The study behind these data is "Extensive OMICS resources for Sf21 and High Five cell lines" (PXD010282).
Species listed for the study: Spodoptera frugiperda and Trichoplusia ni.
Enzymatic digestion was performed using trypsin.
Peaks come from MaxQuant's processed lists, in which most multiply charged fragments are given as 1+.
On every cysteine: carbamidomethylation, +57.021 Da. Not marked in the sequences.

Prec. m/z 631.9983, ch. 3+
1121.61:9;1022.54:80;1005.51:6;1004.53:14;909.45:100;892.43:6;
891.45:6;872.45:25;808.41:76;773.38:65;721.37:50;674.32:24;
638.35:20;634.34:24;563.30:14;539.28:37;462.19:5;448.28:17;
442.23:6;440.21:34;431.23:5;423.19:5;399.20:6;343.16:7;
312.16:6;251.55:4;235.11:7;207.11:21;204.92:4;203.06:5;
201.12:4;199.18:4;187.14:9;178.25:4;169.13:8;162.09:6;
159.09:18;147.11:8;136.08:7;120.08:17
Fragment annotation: y1 at 147.11, y4 at 448.28, y5 at 563.30, y6 at 634.34, y7 at 721.37, y8 at 808.41, y9 at 909.45, y10 at 1022.54, y11 at 1121.61, b2 at 235.11, b4 at 431.23, b6 at 674.32, b7 at 773.38, b8 at 872.45, y9-H2O at 891.45, y9-NH3 at 892.43, y10-H2O at 1004.53, y10-NH3 at 1005.51, a2 at 207.11, int. PVD at 312.16, int. VDQ at 343.16, int. PVDQ at 440.21, int. VDQV at 442.23, int. PVDQV at 539.28, int. PVDQVV at 638.35, immonium F at 120.08
Best match: FSPVDQVVLTSSADSTIK
Confidence in the match: secure
Alternatives: none in contention
PTMs: none; Elemental formula: C83H136N20O30; Calculated monoisotopic mass: 1892.9731 Da; Precursor mass error: -0.0 ppm; Residues the ladder does not order: F1-S2, P3-V4, D5-Q6, S15-I17